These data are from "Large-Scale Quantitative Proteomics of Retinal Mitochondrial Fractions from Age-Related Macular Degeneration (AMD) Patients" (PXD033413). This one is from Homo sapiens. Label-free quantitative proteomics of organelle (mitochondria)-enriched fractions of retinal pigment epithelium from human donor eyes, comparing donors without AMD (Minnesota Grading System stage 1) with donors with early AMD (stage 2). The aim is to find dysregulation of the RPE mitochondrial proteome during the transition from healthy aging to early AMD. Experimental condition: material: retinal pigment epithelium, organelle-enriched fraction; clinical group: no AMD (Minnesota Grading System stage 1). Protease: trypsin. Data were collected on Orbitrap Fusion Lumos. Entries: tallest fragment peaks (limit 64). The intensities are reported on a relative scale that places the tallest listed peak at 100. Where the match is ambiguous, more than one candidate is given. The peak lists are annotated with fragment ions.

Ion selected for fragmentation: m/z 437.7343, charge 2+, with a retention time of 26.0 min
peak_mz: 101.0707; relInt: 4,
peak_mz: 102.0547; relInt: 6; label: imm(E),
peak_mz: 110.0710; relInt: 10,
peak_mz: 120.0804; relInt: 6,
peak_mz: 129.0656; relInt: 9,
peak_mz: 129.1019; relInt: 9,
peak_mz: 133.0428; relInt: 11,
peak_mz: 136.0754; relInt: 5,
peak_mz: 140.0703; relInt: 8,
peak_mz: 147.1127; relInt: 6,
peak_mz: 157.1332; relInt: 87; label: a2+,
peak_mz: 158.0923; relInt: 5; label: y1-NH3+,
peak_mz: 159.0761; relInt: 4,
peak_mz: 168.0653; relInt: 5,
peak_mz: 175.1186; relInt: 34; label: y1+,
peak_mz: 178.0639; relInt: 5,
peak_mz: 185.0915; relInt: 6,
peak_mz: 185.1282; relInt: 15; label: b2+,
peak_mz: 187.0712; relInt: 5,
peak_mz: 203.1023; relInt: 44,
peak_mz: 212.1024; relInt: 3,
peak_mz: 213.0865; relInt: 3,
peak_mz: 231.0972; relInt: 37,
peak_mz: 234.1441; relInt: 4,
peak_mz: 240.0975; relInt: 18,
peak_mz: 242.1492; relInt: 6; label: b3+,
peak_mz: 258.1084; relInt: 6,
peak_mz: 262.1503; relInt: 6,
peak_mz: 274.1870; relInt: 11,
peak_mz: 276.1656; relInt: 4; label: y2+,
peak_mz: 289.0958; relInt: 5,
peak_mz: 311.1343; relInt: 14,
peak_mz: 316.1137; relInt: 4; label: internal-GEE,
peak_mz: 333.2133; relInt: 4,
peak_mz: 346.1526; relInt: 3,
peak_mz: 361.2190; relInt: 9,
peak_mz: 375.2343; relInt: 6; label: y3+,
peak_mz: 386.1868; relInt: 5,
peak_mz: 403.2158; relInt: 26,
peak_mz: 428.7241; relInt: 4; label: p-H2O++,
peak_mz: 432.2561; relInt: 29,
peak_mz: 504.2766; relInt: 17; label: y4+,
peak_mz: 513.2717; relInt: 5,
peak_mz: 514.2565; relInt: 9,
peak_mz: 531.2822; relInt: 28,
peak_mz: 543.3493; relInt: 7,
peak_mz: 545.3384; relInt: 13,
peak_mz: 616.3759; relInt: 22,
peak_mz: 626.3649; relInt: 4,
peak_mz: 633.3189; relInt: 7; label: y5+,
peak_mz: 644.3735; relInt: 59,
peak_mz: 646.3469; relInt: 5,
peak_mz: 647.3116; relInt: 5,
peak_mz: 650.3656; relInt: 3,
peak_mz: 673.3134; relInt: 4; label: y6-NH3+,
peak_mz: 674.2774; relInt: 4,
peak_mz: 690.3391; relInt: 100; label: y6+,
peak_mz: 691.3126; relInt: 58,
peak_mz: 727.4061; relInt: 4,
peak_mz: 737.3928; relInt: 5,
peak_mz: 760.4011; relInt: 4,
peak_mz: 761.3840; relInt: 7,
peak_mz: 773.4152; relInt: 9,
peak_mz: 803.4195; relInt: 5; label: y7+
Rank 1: ALGEEVTR - 99%
Mods: none; Calculated mass: 873.4556 Da; Error: -1.8 ppm; Matched intensity: 35%; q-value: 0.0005; Order not shown by the fragments: none